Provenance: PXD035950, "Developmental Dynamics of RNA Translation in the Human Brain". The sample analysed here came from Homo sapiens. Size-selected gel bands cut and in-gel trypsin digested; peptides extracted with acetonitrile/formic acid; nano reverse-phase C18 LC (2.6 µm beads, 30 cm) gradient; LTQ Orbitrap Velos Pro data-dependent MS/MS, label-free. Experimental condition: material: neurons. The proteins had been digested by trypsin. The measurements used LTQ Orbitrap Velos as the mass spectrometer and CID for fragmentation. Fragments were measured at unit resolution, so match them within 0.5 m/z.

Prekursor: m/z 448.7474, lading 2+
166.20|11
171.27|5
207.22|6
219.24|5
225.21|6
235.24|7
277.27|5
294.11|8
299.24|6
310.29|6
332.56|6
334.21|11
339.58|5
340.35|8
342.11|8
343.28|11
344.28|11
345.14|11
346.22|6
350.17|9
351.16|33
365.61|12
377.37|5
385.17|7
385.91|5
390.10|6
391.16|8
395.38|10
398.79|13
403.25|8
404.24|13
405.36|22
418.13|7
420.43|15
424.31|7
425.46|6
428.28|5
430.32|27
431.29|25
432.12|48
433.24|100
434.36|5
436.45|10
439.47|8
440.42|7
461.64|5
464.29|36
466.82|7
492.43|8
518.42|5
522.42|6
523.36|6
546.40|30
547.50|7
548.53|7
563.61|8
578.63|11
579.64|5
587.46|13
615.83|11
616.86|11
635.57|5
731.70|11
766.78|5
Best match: AYVVLGQF
Reliability: confident, 99%
Modifications: none
Elemental formula: C44H65N9O11
Calculated mass: 895.4804 Da
Error: -0.1 ppm
Measured neutral mass: 895.480 Da
Fragment assignments:
166.20|11 [y1]
171.27|5 [?]
207.22|6 [a2]
219.24|5 [?]
225.21|6 [?]
235.24|7 [b2]
277.27|5 [?]
294.11|8 [y2]
299.24|6 [?]
310.29|6 [?]
332.56|6 [?]
334.21|11 [b3]
339.58|5 [?]
340.35|8 [?]
342.11|8 [?]
343.28|11 [?]
344.28|11 [?]
345.14|11 [?]
346.22|6 [?]
350.17|9 [?]
351.16|33 [y3]
365.61|12 [?]
377.37|5 [?]
385.17|7 [?]
385.91|5 [?]
390.10|6 [?]
391.16|8 [?]
395.38|10 [?]
398.79|13 [?]
403.25|8 [?]
404.24|13 [?]
405.36|22 [?]
418.13|7 [?]
420.43|15 [?]
424.31|7 [?]
425.46|6 [?]
428.28|5 [?]
430.32|27 [?]
431.29|25 [?]
432.12|48 [?]
433.24|100 [b4]
434.36|5 [b4 M+1]
436.45|10 [?]
439.47|8 [?]
440.42|7 [?]
461.64|5 [?]
464.29|36 [y4]
466.82|7 [?]
492.43|8 [?]
518.42|5 [a5]
522.42|6 [?]
523.36|6 [?]
546.40|30 [b5]
547.50|7 [b5 M+1]
548.53|7 [?]
563.61|8 [?]
578.63|11 [?]
579.64|5 [?]
587.46|13 [?]
615.83|11 [?]
616.86|11 [?]
635.57|5 [?]
731.70|11 [?]
766.78|5 [?]